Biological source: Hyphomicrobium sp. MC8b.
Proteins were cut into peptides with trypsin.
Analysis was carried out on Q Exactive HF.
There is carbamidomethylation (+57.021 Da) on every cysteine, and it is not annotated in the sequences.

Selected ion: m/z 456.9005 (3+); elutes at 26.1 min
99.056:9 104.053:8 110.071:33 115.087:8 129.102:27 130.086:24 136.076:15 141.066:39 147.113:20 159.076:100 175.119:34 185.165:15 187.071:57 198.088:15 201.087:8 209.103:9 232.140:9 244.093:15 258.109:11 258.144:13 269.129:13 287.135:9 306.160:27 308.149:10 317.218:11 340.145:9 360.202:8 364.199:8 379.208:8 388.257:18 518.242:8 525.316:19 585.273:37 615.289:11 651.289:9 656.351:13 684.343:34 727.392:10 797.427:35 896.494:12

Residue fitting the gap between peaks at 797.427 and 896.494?
Gap: 99.067 | Match: valine (V) | Residue mass: 99.068

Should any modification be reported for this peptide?
No, none to report.

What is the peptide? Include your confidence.
DAGASAVIVGHSER
Confidence: 0.99
Could also be: nothing close

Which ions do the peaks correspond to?
175.119: y1 +R; 585.273: y5; 684.343: y6 +V; 797.427: y7 +I; 896.494: y8 +V; 187.071: b2 +DA; 244.093: b3 +G; 287.135: y2-NH3; 159.076: a2; 258.144: int SAV; 110.071: imm. H

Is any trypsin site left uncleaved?
There are none.